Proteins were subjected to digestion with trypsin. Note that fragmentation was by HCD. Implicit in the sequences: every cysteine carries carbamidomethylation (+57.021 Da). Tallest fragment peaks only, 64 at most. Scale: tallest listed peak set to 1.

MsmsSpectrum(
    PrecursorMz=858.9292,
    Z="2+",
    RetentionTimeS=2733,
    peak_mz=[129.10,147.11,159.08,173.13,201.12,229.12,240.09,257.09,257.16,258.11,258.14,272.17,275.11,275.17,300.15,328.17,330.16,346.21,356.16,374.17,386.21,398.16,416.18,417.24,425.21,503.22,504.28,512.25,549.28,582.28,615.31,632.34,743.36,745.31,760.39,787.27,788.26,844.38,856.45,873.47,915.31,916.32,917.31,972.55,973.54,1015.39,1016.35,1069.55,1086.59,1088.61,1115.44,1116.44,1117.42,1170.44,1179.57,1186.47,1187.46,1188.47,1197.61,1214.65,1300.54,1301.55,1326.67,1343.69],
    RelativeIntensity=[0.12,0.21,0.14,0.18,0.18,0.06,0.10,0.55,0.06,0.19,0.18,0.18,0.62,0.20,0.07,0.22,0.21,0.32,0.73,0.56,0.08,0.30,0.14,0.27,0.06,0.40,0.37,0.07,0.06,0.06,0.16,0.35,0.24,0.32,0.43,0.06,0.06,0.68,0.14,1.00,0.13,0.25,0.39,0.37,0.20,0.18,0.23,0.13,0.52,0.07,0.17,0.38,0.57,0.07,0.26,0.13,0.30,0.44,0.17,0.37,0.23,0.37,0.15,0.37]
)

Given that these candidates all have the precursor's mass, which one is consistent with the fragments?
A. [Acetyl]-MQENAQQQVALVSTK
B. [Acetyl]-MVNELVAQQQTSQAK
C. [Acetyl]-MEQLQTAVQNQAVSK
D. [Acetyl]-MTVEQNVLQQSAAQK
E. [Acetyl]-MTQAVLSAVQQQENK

Answer: D
The number of matched b and y ions is 1 for A, 2 for B, 3 for C, 17 for D and 2 for E.

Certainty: 0.99
Peak assignments: 129.10 y1-H2O | 147.11 y1 | 159.08 int SA | 173.13 int TV-CO | 201.12 int TV | 229.12 int VE | 257.09 b2-H2O | 257.16 y2-H2O | 258.11 int EQ | 258.14 y2-NH3 | 275.11 b2 | 275.17 y2 | 330.16 int TVE | 346.21 y3 | 356.16 b3-H2O | 374.17 b3 | 417.24 y4 | 503.22 b4 | 504.28 y5 | 615.31 y6-NH3 | 632.34 y6 | 743.36 y7-NH3 | 745.31 b6 | 760.39 y7 | 844.38 b7 | 856.45 y8-NH3 | 873.47 y8 | 972.55 y9 | 1069.55 y10-NH3 | 1086.59 y10 | 1197.61 y11-NH3 | 1214.65 y11 | 1326.67 y12-NH3 | 1343.69 y12